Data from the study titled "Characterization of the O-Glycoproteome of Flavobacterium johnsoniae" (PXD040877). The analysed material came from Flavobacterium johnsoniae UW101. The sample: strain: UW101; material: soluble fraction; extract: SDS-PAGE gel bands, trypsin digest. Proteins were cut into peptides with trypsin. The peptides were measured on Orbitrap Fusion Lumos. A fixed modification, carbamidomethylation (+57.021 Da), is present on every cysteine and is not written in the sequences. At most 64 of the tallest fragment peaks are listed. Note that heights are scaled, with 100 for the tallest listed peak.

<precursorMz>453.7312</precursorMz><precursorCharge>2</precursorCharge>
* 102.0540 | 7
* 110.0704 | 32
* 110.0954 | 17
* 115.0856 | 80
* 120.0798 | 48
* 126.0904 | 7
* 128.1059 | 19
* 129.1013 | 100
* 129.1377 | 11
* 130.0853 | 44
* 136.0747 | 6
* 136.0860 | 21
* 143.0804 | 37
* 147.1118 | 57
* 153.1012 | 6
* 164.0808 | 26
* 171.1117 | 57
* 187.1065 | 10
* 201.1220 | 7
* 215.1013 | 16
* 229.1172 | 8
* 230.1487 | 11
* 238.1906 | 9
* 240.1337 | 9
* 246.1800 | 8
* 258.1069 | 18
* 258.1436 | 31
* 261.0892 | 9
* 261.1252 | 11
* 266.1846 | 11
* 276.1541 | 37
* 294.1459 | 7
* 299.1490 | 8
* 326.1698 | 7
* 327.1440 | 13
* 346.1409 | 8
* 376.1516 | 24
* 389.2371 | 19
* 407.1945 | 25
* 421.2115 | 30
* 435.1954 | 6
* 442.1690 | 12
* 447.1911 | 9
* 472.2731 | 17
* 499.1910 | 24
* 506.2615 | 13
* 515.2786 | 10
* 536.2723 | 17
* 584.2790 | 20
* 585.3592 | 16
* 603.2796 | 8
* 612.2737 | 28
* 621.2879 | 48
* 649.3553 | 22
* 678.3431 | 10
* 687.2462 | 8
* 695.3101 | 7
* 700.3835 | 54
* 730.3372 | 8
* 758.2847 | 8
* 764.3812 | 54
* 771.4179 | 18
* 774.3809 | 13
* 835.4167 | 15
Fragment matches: 147.1118 = y1+ +K, 276.1541 = y2+ +E, 389.2371 = y3+ +I, 536.2723 = y4+ +M[Oxidation], 649.3553 = y5+ +L, 764.3812 = y6+ +D, 835.4167 = y7+ +A, 143.0804 = b2+ +AA, 258.1069 = b3+ +D, 129.1013 = y1-H2O+, 130.0853 = y1-NH3+, 258.1436 = y2-H2O+, 472.2731 = y4-CH4SO+, 585.3592 = y5-CH4SO+, 700.3835 = y6-CH4SO+, 771.4179 = y7-CH4SO+, 115.0856 = a2+, 376.1516 = int DLM[Oxidation], 447.1911 = int ADLM[Oxidation], 102.0540 = imm(E)
Sequence: AADLM[Oxidation]IEK 99%
Modified residues: oxidation on M5
Precursor mass error: -5.5 ppm
Share of listed intensity explained: 50%
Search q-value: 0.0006
From protein: ribose-phosphate diphosphokinase (Fjoh_1126, A5FKV3)
Residues: 233-240
Protein's organism: Flavobacterium johnsoniae